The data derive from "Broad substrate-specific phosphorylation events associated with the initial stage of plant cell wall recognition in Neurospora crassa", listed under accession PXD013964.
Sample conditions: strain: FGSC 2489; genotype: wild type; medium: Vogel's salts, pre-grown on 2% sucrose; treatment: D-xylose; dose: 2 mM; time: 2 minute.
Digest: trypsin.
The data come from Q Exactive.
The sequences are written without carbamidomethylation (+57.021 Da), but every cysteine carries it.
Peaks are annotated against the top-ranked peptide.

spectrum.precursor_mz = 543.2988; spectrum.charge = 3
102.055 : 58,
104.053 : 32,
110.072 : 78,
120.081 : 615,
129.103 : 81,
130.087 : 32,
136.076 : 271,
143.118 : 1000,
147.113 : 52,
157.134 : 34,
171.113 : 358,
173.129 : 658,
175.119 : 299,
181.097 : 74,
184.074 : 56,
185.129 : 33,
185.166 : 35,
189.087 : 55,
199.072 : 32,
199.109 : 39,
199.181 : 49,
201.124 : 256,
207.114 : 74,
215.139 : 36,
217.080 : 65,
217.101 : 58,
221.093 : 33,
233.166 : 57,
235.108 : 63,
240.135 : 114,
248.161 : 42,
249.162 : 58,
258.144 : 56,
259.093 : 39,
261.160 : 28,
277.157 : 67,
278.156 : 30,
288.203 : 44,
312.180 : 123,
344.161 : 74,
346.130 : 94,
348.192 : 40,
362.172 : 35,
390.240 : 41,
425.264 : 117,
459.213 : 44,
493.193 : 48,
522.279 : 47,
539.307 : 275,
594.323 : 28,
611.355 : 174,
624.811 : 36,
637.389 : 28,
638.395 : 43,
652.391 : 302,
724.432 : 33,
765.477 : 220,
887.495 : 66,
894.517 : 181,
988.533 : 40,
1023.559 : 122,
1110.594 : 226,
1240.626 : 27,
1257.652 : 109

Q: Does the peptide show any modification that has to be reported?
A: None to report.

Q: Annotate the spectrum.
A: y_1+ (175.119); y_2+ (312.180); y_3+ (425.264); y_4+ (539.307); y_5+ (652.391); y_6+ (765.477); y_7+ (894.517); y_8+ (1023.559); y_9+ (1110.594); y_10+ (1257.652); b_2+ (171.113); b_3+ (258.144); y_4-NH3+ (522.279); y_10-NH3+ (1240.626); b_3-H2O+ (240.135); a_2+ (143.118); internal-SI-CO (173.129); internal-SI (201.124); internal-FS-CO (207.114); internal-IF-CO (233.166); internal-FS (235.108); internal-EE (259.093); internal-IF (261.160); internal-SIF (348.192); internal-SEEL (459.213); internal-FSEE (493.193); imm E (102.055); imm H (110.072); imm F (120.081)

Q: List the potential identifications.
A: AVSIFSEELLNLHR (99%)

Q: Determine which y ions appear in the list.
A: y1, y2, y3, y4, y5, y6, y7, y8, y9 and y10.

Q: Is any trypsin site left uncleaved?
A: None were missed.

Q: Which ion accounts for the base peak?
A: The ion a_2+ gives the peak at m/z 143.118; it corresponds to the first 2 residues (AV), charge 1+, minus CO.

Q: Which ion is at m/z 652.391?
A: The peak at m/z 652.391 is the ion y_5+, which here means the last 5 residues (LNLHR), charge 1+.